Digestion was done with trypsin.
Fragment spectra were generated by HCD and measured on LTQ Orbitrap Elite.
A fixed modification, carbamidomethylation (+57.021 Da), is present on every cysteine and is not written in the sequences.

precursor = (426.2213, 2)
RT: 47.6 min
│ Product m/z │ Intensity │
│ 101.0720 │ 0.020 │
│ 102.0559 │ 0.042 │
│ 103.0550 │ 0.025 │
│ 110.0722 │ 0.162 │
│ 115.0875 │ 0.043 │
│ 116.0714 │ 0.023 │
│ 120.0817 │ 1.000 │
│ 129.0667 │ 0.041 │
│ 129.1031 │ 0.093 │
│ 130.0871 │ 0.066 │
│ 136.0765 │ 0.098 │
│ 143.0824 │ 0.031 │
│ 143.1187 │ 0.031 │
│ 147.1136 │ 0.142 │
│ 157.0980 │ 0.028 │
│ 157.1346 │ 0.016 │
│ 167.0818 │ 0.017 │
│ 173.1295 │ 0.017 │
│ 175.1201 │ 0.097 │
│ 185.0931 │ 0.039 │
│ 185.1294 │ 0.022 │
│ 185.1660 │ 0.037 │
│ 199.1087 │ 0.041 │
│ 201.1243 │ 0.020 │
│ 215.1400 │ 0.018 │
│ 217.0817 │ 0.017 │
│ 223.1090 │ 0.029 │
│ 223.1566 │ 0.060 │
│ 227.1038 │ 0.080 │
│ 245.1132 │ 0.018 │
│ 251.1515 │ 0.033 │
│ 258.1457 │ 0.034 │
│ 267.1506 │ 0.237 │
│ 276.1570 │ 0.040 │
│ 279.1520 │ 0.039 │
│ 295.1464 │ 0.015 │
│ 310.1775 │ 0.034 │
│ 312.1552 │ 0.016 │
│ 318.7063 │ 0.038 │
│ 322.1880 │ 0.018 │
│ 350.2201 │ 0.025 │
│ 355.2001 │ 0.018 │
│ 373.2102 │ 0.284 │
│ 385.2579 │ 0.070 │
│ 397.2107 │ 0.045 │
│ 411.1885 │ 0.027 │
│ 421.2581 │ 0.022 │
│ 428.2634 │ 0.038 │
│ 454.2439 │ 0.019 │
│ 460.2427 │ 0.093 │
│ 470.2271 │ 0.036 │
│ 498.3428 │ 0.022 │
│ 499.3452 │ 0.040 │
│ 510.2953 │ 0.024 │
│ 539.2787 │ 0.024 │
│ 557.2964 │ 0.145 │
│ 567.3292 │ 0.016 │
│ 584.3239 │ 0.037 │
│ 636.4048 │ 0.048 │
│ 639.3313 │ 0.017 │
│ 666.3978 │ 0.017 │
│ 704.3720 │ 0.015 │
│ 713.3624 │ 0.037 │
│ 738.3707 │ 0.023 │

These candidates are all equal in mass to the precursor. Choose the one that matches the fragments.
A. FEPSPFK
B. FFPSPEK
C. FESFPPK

Answer: B (FFPSPEK). For the b and y ions, the match counts are 2 for A, 8 for B and 2 for C.

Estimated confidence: 99%
Fragment ions: {"120.0817": "immonium F", "373.2102": "y3", "267.1506": "a2", "557.2964": "y5", "147.1136": "y1", "460.2427": "y4", "129.1031": "y1-H2O", "227.1038": "internal-PE", "130.0871": "y1-NH3", "102.0559": "immonium E", "199.1087": "internal-PE-CO", "276.1570": "y2", "279.1520": "y5++", "185.0931": "internal-PS", "258.1457": "y2-H2O", "157.0980": "internal-PS-CO", "411.1885": "internal-PSPE", "355.2001": "y3-H2O", "167.0818": "internal-PS-H2O", "704.3720": "y6", "295.1464": "b2"}